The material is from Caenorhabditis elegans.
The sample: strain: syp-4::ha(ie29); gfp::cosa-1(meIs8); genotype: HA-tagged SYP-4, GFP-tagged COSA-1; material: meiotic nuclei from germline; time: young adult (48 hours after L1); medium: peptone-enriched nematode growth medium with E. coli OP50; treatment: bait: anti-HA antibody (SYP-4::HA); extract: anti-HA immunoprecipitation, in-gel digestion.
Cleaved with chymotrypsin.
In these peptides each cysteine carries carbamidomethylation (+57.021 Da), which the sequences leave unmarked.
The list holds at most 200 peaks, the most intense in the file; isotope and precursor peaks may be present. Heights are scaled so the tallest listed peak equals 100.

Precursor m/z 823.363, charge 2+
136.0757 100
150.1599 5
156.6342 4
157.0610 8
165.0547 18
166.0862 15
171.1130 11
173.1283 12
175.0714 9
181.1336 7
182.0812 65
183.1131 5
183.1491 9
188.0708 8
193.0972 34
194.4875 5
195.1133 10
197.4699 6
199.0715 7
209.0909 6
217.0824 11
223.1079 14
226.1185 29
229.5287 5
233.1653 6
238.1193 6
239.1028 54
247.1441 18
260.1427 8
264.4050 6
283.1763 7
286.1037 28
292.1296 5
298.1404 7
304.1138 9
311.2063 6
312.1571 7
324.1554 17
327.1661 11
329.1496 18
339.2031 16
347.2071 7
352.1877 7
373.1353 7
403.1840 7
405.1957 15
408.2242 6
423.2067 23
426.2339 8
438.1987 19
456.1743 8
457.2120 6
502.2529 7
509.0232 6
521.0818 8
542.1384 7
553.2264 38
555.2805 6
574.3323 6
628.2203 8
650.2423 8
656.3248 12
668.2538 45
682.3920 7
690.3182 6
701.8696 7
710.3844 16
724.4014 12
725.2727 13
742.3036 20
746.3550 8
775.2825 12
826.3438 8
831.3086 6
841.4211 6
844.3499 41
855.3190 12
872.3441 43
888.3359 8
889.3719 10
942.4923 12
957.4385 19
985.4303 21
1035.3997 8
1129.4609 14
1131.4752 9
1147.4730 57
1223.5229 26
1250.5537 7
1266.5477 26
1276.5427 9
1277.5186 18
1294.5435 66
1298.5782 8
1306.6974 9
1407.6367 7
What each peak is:
y1 +Y 182.0812
y2 +G 239.1028
y3 +I 352.1877
y11 1223.5229
b2 +KM 260.1427
b3 +Y 423.2067
b6 +PPE 746.3550
b10 1147.4730
b11 +F 1294.5435
b12 +I 1407.6367
b3-H2O 405.1957
b4-H2O 502.2529
b10-H2O 1129.4609
b11-H2O 1276.5427
b11-NH3 1277.5186
a11 1266.5477
int PPE 324.1554
int PPEN 438.1987
int PEND 456.1743
int PPEND 553.2264
int PENDDG 628.2203
int PPENDD 668.2538
Y immonium 136.0757
First choice: KMYPPENDDGFIGY (confidence 0.99)
PTMs: none; Explained intensity: 45%; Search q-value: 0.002; Protein's organism: Caenorhabditis elegans; Measured neutral mass: 1644.711 Da